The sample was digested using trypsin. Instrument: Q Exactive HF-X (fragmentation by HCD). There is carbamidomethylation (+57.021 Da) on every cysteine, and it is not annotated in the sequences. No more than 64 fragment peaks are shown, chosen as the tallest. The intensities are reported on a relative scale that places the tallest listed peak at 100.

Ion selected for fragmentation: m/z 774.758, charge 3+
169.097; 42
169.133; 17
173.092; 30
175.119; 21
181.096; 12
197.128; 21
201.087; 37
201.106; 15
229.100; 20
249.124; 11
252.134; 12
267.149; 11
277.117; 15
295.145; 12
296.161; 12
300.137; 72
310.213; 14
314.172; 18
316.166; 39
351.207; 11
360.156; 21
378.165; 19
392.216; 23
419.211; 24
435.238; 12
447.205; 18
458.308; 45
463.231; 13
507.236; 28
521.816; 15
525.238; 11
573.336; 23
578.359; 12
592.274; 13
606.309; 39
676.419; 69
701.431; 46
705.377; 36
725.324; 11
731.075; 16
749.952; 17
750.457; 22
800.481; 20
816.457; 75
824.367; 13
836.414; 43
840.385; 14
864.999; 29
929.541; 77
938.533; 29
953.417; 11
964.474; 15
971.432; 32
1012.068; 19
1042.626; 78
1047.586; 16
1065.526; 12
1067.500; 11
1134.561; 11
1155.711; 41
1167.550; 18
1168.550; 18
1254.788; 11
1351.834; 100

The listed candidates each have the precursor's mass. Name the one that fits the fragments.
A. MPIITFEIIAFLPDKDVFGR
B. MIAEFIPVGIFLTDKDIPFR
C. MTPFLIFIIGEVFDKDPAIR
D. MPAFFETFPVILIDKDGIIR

Option D. Matched b and y ions stand at 4 for A, 4 for B, 1 for C and 25 for D.

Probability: 99%
Explained peaks: internal PA (169.097), internal PV-CO (169.133), y1 (175.119), internal PV (197.128), a2 (201.106), b2 (229.100), internal TF (249.124), internal FF-CO (267.149), internal FE (277.117), internal FF (295.145), b3 (300.137), internal PVI (310.213), internal PAF (316.166), internal FET-H2O (360.156), internal FET (378.165), a4 (419.211), b4 (447.205), y4 (458.308), internal PAFF (463.231), y9²⁺ (521.816), internal FFET (525.238), y5 (573.336), y10²⁺ (578.359), internal PAFFE (592.274), y12²⁺ (676.419), y6 (701.431), y19³⁺ (731.075), y13²⁺ (749.952), y13²⁺ isotope (750.457), y14²⁺ (800.481), y7 (816.457), b7 (824.367), y15²⁺ (864.999), y8 (929.541), y16²⁺ (938.533), b8-H2O (953.417), b8 (971.432), y17²⁺ (1012.068), y9 (1042.626), y18²⁺ (1047.586), y10 (1155.711), b10 (1167.550), b10 isotope (1168.550), y11 (1254.788), y12 (1351.834)
Likely interfering peptide: EALMTTVHAMTATQMVVDGTSK/3 at m/z 774.71, with b2 (201.087), b3 (314.172), y4 (392.216), y6 (606.309), y7 (705.377), y8 (836.414), y9 (964.474), y10 (1065.526)